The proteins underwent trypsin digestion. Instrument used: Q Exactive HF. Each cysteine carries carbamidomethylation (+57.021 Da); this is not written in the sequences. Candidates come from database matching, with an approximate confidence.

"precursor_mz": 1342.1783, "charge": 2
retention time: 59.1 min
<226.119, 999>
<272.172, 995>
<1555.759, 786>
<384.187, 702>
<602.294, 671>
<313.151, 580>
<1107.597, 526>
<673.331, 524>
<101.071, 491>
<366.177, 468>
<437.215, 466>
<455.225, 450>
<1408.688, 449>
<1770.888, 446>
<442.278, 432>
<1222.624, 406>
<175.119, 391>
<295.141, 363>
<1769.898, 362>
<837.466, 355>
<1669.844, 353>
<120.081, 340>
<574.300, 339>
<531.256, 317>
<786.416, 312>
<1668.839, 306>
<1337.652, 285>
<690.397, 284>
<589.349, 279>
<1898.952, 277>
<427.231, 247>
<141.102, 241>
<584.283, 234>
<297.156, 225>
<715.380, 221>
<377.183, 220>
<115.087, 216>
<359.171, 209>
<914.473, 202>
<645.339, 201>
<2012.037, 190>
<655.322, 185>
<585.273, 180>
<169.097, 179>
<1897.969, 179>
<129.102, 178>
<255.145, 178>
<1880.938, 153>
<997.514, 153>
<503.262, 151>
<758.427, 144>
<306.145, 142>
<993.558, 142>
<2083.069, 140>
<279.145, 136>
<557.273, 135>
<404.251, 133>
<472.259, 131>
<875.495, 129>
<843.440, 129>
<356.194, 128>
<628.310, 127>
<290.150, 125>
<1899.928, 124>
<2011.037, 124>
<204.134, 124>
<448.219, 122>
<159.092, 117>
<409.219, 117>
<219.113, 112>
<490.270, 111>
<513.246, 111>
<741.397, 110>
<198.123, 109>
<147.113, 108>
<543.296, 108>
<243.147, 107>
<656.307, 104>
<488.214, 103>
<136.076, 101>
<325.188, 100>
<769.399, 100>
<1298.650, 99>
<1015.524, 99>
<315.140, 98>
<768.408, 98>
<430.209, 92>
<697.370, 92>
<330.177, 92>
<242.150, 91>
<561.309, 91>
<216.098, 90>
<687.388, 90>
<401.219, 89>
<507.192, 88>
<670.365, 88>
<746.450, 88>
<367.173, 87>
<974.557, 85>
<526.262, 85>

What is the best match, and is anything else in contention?
APQSAFALQTIFADDNGVFTFGIPR [confident, 99%]

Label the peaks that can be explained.
226.12	int. PQ
272.17	y2
1555.76	y14
384.19	b4
602.29	b6
313.15	int. PQS
1107.60	y10
673.33	b7
101.07	immonium Q
366.18	b4-18
437.22	b5-18
455.23	b5
1408.69	y13
1770.89	y16 isotope
442.28	y4
1222.62	y11
175.12	y1
295.14	int. PQS-18
1769.90	y16
837.47	y7
1669.84	y15 isotope
120.08	immonium F
574.30	a6
531.26	int. PQSAF
786.42	b8
1668.84	y15
1337.65	y12
690.40	y6
589.35	y5
427.23	a5
141.10	a2
584.28	b6-18
297.16	b3
377.18	int. SAFA
914.47	b9
645.34	a7
2012.04	y18 isotope
655.32	b7-18
585.27	b6-17
169.10	b2
255.15	y2-17
1880.94	y17-17
997.51	b10-18
758.43	a8
306.15	int. SAF
993.56	y9
279.15	b3-18
356.19	a4
290.15	int. AFA
2011.04	y18
219.11	int. AF
490.27	int. QTIF
198.12	int. PQ-28
656.31	b7-17
1015.52	b10
768.41	b8-18
242.15	int. LQ
216.10	int. QS

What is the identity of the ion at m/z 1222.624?
Ion y11 is the peak at m/z 1222.624: the last 11 residues (DNGVFTFGIPR), charge 1+.

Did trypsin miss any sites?
No site was missed.